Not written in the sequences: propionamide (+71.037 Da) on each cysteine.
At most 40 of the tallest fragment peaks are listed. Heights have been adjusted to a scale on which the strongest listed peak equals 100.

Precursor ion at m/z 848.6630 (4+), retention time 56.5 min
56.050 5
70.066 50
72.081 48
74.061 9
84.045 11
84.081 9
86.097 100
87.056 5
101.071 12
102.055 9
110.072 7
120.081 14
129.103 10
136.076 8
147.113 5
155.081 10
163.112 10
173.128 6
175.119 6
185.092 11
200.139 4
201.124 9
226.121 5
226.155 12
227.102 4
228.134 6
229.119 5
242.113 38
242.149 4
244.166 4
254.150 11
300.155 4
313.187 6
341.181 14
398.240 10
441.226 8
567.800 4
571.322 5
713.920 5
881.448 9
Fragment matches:
147.113	y1 +K
74.061	y1++
244.166	y2 +P
398.240	y4 +PG
881.448	y10
441.226	y10++
567.800	y13++ +PGV
185.092	b2 +(ac)-AA
242.113	b3 +G
341.181	b4 +V
129.103	y1-H2O
226.155	y2-H2O
313.187	a4
155.081	int. PG
201.124	int. VE-CO
226.121	int. GAP
228.134	int. AGV
229.119	int. VE
242.149	int. VAA
254.150	int. PGV
300.155	int. VEA
70.066	immonium P
72.081	immonium V
84.045	immonium E-H2O
84.081	immonium K-NH3
86.097	immonium L/I
87.056	immonium N
102.055	immonium E
Assignment: (ac)-AAGVEAAAEVAATEIKMEEESGAPGVPSGNGAPGPK
Posterior probability: 60%
Observed mass: 3390.623 Da

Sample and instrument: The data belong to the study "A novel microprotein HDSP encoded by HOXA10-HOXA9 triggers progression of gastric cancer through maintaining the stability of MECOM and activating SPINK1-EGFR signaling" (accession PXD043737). Derived from Homo sapiens. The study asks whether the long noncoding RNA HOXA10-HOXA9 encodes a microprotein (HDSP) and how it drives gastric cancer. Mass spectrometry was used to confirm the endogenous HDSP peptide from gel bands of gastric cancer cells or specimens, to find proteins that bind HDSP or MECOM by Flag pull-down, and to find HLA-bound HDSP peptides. The proteins were cleaved with trypsin. Spectra were acquired by HCD fragmentation; the instrument was Q Exactive HF.